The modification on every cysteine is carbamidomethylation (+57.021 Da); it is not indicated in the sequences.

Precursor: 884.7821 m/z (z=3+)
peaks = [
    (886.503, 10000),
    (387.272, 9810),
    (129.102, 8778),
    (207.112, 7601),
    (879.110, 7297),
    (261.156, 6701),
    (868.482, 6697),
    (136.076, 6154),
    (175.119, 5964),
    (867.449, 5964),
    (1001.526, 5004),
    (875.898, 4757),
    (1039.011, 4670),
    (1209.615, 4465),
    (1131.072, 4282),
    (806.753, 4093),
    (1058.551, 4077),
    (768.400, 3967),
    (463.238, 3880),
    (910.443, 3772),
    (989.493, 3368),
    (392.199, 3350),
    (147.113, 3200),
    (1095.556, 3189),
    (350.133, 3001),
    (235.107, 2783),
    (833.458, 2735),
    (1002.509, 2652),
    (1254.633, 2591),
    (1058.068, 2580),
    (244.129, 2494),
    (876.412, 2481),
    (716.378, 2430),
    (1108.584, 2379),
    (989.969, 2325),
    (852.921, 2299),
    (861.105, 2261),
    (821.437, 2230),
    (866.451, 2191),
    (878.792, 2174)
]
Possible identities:
1. AYDSTLNKVNDREVVDGTVIAMNK, 99%
Mods: none; Precursor error: +0.7 ppm; Explained intensity: 65%; Cleavages seen: 15 of 23; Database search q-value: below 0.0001; Stretches of unproven order: N7-D11, R12-V15, G17-T18
Matched peaks: 147.113 y1+, 261.156 y2+, 392.199 y3+, 463.238 y4+, 833.458 y8+, 716.378 y13++, 1001.526 y18++, 1058.068 y19++, 1108.584 y20++, 768.400 y21+++, 1209.615 y22++, 806.753 y22+++, 861.105 y23+++, 235.107 b2+, 350.133 b3+, 852.921 b15++, 910.443 b16++, 989.493 b18++, 1039.011 b19++, 1095.556 b20++, 1131.072 b21++, 129.102 y1-H2O+, 244.129 y2-NH3+, 876.412 b8-NH3+, 207.112 a2+, 878.792 precursor-H2O+++, 879.110 precursor-NH3+++, 136.076 immonium Y

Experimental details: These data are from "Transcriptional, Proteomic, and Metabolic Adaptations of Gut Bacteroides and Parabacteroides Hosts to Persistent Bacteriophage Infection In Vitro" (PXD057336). Proteolysis: trypsin. Spectra were acquired by HCD fragmentation; the instrument was Orbitrap Exploris 480.